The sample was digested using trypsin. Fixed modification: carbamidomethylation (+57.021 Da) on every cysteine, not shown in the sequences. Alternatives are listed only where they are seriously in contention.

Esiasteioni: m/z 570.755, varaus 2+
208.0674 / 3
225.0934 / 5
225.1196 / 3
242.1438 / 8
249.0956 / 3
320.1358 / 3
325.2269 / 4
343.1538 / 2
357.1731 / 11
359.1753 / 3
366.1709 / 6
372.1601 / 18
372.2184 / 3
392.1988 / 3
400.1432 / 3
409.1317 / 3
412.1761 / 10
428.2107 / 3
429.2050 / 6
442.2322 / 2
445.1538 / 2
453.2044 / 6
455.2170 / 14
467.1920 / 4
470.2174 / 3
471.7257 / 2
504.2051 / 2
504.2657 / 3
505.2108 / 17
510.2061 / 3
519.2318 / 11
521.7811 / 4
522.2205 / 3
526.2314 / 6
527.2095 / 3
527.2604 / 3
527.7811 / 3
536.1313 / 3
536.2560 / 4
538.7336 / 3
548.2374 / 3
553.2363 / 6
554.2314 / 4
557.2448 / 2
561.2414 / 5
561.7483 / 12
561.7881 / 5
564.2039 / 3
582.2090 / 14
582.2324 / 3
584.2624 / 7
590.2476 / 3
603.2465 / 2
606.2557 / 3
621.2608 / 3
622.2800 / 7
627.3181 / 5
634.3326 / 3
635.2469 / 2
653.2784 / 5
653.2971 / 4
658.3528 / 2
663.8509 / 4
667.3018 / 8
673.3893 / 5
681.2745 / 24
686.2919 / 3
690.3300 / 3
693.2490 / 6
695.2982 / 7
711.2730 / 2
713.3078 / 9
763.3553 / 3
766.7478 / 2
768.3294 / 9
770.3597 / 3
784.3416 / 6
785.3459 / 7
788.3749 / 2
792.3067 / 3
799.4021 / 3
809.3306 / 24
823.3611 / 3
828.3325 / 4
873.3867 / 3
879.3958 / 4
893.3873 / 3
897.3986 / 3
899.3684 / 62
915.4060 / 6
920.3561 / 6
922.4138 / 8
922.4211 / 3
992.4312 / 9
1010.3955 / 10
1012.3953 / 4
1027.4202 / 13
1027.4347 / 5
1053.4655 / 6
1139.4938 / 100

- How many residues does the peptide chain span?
  Its length is 10 residues.

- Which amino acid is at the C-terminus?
  Alanine [A].

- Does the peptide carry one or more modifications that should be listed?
  No reportable modification.

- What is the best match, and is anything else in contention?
  LQDAEEHVEA
Match confidence: 0.99
Competing matches: nothing close

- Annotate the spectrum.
  y8: 899.37
y9-H2O++: 505.21
y4: 455.22
prec-H2O++: 561.75
b3: 357.17
b7++: 412.18
y9-NH3: 1010.40
y6: 713.31
b2: 242.14
y5: 584.26
y6-H2O: 695.30
y7: 784.34
b8-NH3++: 453.20
b9++: 526.23
y9: 1027.43
b2-NH3: 225.12
b4: 428.21
b7: 823.36
b6: 686.29
b8: 922.42
b5: 557.24
internal DAEE: 445.15

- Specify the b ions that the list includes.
  b2, b3, b4, b5, b6, b7, b8 and b9.